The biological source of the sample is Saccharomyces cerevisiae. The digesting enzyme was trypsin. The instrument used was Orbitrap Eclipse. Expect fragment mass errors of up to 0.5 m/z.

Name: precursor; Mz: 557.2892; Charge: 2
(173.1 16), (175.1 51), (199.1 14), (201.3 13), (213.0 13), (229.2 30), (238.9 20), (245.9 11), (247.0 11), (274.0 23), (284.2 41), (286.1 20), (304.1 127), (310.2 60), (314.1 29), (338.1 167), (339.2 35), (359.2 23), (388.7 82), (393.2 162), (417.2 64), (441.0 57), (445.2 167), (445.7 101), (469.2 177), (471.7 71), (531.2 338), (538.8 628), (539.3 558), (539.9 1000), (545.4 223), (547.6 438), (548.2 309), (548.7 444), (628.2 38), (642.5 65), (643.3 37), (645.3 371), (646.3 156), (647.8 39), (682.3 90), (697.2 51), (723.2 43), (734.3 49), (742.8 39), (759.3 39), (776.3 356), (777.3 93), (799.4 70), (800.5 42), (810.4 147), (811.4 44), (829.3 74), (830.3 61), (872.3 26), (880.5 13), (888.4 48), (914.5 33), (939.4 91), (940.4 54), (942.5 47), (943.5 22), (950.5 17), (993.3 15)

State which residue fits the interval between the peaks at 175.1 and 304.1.
The match is glutamate (E): gap 129.0, residue mass 129.0.

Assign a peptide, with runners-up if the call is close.
[Gln->pyro-Glu]-QLIMNNLER [confident]

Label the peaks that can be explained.
175.1 = y1, 286.1 = y2-H2O, 304.1 = y2, 310.2 = a3, 338.1 = b3, 388.7 = y6²⁺, 417.2 = y3, 445.2 = y7²⁺, 469.2 = b4, 531.2 = y4, 548.7 = precursor-H2O²⁺, 628.2 = y5-NH3, 645.3 = y5, 646.3 = y5 13C, 697.2 = b6, 759.3 = y6-NH3, 776.3 = y6, 777.3 = y6 13C, 810.4 = b7, 811.4 = b7 13C, 872.3 = y7-NH3, 939.4 = b8, 940.4 = b8 13C

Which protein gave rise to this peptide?
RNA polymerase II transcription factor B subunit 3 (TFB3, Q03290), residues 142 to 150.